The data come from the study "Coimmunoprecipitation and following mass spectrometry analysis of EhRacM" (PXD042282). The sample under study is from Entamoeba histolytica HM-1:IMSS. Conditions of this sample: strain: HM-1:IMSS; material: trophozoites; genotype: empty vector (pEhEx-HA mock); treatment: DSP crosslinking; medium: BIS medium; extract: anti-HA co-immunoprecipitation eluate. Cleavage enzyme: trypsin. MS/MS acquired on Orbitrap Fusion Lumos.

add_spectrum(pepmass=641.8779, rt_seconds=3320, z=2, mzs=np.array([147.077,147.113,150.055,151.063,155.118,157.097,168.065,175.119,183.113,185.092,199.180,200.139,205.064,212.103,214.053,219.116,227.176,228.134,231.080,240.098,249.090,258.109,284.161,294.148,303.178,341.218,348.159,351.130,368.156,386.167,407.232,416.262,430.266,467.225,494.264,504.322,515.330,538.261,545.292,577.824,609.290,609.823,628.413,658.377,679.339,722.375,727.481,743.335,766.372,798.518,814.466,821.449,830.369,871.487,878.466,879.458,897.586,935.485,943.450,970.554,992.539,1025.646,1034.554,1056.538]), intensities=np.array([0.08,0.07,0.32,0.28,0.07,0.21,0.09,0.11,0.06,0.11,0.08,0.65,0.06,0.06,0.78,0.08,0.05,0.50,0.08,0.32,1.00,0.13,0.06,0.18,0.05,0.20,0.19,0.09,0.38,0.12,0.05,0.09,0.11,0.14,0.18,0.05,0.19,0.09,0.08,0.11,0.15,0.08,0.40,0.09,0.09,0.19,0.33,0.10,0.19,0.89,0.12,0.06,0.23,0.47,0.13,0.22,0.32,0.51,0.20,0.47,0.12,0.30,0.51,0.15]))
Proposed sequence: EQQVAVIVIQR
Estimated confidence: almost certain
PTMs: none; Theoretical neutral mass: 1281.7405 Da; Mass error: +0.6 ppm; Intensity explained: 29%; Cleavages seen: 9 of 10; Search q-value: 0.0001; From protein: Myosin heavy chain (EHI_110180, C4LU72); Protein positions: 832-842; Observed mass: 1281.741 Da; Residues whose order the peaks leave open: E1-Q2
Fragment assignments: y7 = 798.518 | y5 = 628.413 | b3-H2O = 368.156 | y6 = 727.481 | y8 = 897.586 | b2-H2O = 240.098 | y9 = 1025.646 | internal VIQ = 341.218 | y4 = 515.330 | b4-H2O = 467.225 | b2 = 258.109 | b3 = 386.167 | y1 = 175.119 | b5-H2O = 538.261 | y3 = 416.262 | y2 = 303.178
Likely also present: TM(ox)VGGVIDSLM(ox)K [z=2] - y1 = 147.113 | b2 = 249.090 | y2 = 294.148 | b3 = 348.159 | y3 = 407.232 | y4 = 494.264 | y5 = 609.290 | y6 = 722.375 | y7 = 821.449 | y8 = 878.466 | y9 = 935.485 | y10 = 1034.554